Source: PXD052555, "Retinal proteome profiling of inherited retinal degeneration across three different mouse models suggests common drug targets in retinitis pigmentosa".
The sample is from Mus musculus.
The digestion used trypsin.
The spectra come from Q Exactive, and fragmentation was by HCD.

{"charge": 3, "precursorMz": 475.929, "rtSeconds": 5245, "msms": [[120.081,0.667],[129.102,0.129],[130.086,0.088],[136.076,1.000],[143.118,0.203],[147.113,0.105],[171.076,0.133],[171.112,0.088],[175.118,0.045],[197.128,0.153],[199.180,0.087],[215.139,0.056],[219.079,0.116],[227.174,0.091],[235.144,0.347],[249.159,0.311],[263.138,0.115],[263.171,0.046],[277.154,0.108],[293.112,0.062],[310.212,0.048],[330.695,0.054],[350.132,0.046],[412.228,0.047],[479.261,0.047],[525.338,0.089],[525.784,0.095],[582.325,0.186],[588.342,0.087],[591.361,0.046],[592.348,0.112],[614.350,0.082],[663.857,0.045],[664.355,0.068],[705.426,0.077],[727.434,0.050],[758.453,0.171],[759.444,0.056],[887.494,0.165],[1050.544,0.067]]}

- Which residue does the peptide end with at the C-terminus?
  It is lysine (K).

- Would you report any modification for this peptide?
  No modification to report.

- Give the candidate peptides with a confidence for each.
  VYLYEGLLGRDK, 99%

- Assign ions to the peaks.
  136.076 Imm-Y, 235.144 a2, 249.159 int(YL-CO), 143.118 int(GL-CO), 582.325 y10++, 758.453 y7, 887.494 y8, 129.102 y1-H2O, 263.138 b2, 277.154 int(YL), 147.113 y1, 525.784 y9++, 227.174 int(LL), 171.112 int(GL), 130.086 y1-NH3, 588.342 y5, 199.180 int(LL-CO), 664.355 y11++ M+1, 293.112 int(YE), 350.132 int(YEG), 663.857 y11++

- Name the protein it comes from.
  MAP kinase-activating death domain protein (Madd, Q80U28), residues 1278 to 1289.

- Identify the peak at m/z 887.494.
  It is y8 at m/z 887.494: the last 8 residues (EGLLGRDK), charge 1+.